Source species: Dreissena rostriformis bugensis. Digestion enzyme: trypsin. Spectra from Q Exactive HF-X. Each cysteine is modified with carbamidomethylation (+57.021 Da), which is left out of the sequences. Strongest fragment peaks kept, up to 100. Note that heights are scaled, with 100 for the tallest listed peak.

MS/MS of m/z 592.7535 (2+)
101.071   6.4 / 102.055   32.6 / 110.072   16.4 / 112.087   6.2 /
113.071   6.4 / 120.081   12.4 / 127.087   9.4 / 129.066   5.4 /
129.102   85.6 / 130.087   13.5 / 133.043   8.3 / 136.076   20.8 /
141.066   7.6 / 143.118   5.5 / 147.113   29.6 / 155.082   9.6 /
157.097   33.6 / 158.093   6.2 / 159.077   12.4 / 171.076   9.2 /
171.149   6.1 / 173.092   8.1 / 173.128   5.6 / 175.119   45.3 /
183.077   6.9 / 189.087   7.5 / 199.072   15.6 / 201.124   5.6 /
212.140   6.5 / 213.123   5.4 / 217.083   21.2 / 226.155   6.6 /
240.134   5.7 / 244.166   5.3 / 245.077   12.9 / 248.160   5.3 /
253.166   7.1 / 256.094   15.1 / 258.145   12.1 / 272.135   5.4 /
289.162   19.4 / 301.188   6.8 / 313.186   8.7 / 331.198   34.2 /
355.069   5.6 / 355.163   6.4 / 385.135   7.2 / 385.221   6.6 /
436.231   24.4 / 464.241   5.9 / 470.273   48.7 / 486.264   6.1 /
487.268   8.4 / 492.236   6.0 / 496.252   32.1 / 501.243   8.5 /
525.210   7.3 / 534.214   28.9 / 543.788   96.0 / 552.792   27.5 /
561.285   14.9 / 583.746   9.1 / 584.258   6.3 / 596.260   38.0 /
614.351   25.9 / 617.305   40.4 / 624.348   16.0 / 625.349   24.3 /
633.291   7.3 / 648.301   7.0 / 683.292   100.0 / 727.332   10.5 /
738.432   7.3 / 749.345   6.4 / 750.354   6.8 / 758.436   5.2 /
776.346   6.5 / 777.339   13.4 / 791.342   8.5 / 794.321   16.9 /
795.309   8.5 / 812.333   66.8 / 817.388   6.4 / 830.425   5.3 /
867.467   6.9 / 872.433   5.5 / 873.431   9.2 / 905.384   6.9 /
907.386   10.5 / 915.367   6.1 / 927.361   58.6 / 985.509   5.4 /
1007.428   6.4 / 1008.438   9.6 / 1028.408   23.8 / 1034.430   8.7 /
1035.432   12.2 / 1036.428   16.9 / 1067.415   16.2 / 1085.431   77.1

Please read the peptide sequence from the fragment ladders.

Precursor (2+) at m/z 592.7535: neutral mass 1183.492 Da.

y series (read from the C-terminus; start 19.018, water plus a proton):
y1 175.119: +156.101 = R
y2 289.162: +114.043 = N
y3 436.231: +147.069 = F
y4 596.260: +160.029 = C(+57.02)
y5 683.292: +87.032 = S
y6 812.333: +129.041 = E
y7 927.361: +115.028 = D
y8 1028.408: +101.047 = T
y9 1085.431: +57.023 = G
The gap from the last y ion to the whole peptide (MH+) is 99.07, which corresponds to V

The b ions, taken from the N-terminus, build up from a proton (1.007):
b(n) 157.097: +156.090 = tentatively R, or G + V, order unknown
b(n) 258.145: +101.048 = T

VGTDESCFNR matches; calculated mass 1183.493 Da.

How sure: 0.99
Peaks accounted for: 683.292: y5 | 129.102: a2 | 1085.431: y9 | 812.333: y6 | 927.361: y7 | 175.119: y1 | 596.260: y4 | 157.097: b2 | 102.055: E immonium | 534.214: y9-H2O++ | 436.231: y3 | 1028.408: y8 | 217.083: internal TD | 289.162: y2 | 794.321: y6-H2O | 1067.415: y9-H2O | 199.072: internal TD-H2O | 245.077: internal DE | 159.077: internal GT | 120.081: F immonium | 258.145: b3 | 583.746: parent-H2O++ | 795.309: y6-NH3 | 133.043: C(cam) immonium | 141.066: internal GT-H2O | 189.087: internal TD-CO | 355.163: b4-H2O | 112.087: R-NH3 immonium | 158.093: y1-NH3 | 240.134: b3-H2O | 272.135: y2-NH3